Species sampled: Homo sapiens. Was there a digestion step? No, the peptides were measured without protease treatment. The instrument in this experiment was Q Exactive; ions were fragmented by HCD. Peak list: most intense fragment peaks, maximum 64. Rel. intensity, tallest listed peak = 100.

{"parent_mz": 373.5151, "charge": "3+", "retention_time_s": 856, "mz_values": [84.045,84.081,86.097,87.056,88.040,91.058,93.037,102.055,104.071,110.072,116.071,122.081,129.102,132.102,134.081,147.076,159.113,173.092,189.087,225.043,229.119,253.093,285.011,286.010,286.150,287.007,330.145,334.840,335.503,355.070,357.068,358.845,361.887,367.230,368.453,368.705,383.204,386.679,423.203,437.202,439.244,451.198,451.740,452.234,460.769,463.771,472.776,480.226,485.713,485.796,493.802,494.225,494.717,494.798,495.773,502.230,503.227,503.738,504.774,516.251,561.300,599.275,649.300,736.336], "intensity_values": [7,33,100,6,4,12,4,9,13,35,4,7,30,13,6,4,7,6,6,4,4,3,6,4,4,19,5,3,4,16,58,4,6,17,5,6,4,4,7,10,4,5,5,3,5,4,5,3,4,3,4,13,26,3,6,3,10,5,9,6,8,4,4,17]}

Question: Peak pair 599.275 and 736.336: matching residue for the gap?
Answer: The spacing of 137.061 matches histidine (H), whose residue mass is 137.059.

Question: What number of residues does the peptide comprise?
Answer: Length: 9 residues.

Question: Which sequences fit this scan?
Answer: SERPEHHNL (prob. 99%)

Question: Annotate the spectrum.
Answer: 86.097: imm L/I, 110.072: imm H, 736.336: b6, 132.102: y1, 494.225: b8++, 437.202: b7++, 503.227: y4-NH3, 102.055: imm E, 84.045: imm E-H2O, 189.087: a2, 516.251: y8++, 87.056: imm N, 451.740: y7++, 383.204: y3, 599.275: b5, 229.119: y2-NH3, 649.300: y5, 485.713: b8-NH3++, 452.234: b4-H2O

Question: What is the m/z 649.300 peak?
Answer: mz=649.300; ion=y5; description=the last 5 residues (EHHNL), charge 1+

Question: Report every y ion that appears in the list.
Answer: y1, y3, y5, y7 and y8.

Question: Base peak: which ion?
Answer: Peak at m/z 86.097, assigned imm L/I: the immonium ion of leucine or isoleucine.